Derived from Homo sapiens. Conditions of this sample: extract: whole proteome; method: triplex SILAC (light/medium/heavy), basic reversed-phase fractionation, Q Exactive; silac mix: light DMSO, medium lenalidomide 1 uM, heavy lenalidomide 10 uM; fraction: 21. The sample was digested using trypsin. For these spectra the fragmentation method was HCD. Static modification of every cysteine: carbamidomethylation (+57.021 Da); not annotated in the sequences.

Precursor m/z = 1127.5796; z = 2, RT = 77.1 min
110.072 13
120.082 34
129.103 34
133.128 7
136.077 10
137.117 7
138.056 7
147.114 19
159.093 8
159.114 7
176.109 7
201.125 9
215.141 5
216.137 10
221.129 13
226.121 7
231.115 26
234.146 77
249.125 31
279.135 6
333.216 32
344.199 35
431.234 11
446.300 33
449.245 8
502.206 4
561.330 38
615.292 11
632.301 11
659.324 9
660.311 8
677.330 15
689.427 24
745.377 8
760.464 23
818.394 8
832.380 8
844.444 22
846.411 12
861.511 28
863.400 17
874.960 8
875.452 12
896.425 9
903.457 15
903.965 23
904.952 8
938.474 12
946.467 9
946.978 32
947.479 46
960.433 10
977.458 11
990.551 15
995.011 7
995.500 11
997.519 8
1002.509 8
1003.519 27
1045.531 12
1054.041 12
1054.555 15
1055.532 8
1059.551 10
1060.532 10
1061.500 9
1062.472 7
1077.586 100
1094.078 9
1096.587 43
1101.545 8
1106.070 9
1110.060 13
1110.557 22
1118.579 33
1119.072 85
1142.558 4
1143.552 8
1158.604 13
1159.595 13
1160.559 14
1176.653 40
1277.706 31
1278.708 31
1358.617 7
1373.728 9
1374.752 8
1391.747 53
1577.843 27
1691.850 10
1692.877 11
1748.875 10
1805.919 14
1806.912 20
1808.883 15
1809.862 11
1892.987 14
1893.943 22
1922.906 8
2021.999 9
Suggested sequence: FTLSGGNWNTVSETAKDLVSK (confidence 99%)
Modified residues: none | Molecular formula: C99H156N26O34 | Protein match: Ribosomal protein S6 kinase alpha-1 (RPS6KA1, Q15418) | Location: 634-654 | Taxon: Homo sapiens | Measured neutral mass: 2253.145 Da | Residues the ladder does not order: G6-N7
Fragment matches: immonium F at 120.08 | y1-H2O at 129.10 | y1 at 147.11 | immonium W at 159.09 | internal-LS at 201.13 | internal-TL at 215.14 | y2-H2O at 216.14 | a2 at 221.13 | b2-H2O at 231.12 | y2 at 234.15 | b2 at 249.13 | y3 at 333.22 | b3-H2O at 344.20 | b4-H2O at 431.23 | y4 at 446.30 | b4 at 449.25 | y5 at 561.33 | b7-H2O at 659.32 | b7-NH3 at 660.31 | b7 at 677.33 | y6 at 689.43 | y7 at 760.46 | y8 at 861.51 | b8 at 863.40 | y16(2+) at 874.96 | b17-NH3(2+) at 896.43 | y17(2+) at 903.46 | y17(2+) 13C at 903.97 | y18-NH3(2+) at 938.47 | y18(2+) at 946.98 | y18(2+) 13C at 947.48 | b9-NH3 at 960.43 | b9 at 977.46 | y9 at 990.55 | y19-NH3(2+) at 995.01 | b19-NH3(2+) at 1002.51 | y19(2+) at 1003.52 | b20-H2O(2+) at 1045.53 | y20(2+) at 1054.04 | y10 at 1077.59 | parent-H2O(2+) at 1118.58 | parent-NH3(2+) at 1119.07 | b11-NH3 at 1160.56 | y11 at 1176.65 | y12 at 1277.71 | y12 13C at 1278.71 | y13-H2O at 1373.73 | y13 at 1391.75 | y14 at 1577.84 | y16 at 1748.88 | y17 at 1805.92 | y17 13C at 1806.91